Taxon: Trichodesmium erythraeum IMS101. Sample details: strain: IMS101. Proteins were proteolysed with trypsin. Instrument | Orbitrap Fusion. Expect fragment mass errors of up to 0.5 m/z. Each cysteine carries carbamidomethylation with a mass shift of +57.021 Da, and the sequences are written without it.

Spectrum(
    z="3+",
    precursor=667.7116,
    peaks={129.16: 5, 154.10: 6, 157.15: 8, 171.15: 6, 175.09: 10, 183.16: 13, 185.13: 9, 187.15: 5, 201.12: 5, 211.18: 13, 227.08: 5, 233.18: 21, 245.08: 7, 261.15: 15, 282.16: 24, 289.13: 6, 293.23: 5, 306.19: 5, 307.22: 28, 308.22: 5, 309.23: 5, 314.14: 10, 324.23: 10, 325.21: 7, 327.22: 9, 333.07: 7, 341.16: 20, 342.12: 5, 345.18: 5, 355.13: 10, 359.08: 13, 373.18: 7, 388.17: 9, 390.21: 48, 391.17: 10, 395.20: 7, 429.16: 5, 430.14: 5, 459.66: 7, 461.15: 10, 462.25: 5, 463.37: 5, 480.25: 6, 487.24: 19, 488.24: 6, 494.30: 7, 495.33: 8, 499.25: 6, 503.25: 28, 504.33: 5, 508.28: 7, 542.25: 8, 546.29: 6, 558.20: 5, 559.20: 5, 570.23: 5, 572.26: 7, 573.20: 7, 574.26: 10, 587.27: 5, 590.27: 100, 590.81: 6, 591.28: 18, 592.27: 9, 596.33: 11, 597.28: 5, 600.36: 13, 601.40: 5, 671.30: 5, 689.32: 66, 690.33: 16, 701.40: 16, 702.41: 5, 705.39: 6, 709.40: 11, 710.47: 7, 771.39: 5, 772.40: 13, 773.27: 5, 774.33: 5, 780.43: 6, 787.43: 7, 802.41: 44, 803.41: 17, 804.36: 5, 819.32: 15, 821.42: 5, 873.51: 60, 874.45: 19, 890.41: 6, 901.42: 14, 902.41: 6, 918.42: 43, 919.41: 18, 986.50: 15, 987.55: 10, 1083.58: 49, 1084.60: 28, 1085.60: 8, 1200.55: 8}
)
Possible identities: {"FLAELMNVPIAIVSLGASR": "99%"}
Mods: none | Elemental formula: C91H153N23O25S | Matched intensity: 60% | Backbone bonds with an ion: 14 of 18 | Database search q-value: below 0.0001 | Protein's organism: Trichodesmium erythraeum | Residues the ladder does not order: F1-L2, A3-E4, M6-N7, A17-S18
Fragment matches: 175.09 -> y1; 233.18 -> a2; 245.08 -> y2-NH3; 261.15 -> b2; 314.14 -> b3-H2O; 333.07 -> y3; 345.18 -> y7++; 390.21 -> y4; 391.17 -> y4 13C; 461.15 -> b4; 503.25 -> y5; 504.33 -> y5 13C; 508.28 -> b9++; 542.25 -> y11++; 546.29 -> a5; 572.26 -> y6-H2O; 573.20 -> y6-NH3; 574.26 -> b5; 590.27 -> y6; 600.36 -> b11++; 671.30 -> y7-H2O; 689.32 -> y7; 690.33 -> y7 13C; 802.41 -> y8; 803.41 -> y8 13C; 819.32 -> b7; 873.51 -> y9; 874.45 -> y9 13C; 901.42 -> b8-NH3; 902.41 -> b8-NH3 13C; 918.42 -> b8; 919.41 -> b8 13C; 986.50 -> y10; 987.55 -> y10 13C; 1083.58 -> y11; 1084.60 -> y11 13C